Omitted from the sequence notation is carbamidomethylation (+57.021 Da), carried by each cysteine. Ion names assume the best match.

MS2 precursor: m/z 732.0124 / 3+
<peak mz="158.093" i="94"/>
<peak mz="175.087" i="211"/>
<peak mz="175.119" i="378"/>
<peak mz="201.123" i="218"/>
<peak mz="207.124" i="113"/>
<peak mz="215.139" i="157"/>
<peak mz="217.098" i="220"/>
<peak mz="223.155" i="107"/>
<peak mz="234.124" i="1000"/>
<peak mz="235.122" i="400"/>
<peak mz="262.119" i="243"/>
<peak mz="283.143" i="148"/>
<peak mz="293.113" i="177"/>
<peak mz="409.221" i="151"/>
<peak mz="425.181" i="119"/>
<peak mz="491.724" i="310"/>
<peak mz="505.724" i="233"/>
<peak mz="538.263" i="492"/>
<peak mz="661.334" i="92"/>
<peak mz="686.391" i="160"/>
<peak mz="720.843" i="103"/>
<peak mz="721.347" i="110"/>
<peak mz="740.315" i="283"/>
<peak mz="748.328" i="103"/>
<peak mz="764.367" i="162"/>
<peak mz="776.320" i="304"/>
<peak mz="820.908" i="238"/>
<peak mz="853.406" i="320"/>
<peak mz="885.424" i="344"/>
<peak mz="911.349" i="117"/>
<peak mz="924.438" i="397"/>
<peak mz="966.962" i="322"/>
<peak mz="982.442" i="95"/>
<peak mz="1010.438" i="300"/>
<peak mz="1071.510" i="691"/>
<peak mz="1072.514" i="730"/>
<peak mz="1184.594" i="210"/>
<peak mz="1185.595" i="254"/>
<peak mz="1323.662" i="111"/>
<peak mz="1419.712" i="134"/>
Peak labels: -
Candidate: not identified
Measured neutral mass: 2193.015 Da

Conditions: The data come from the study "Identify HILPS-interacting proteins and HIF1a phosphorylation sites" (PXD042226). The sample is from Homo sapiens. The sample: material: in vitro kinase reaction (recombinant GST-HIF1a); treatment: kinase: PLK1 K82R (kinase-dead control). Cleaved with trypsin. The peptide ions were fragmented by HCD; the mass spectrometer was Q Exactive.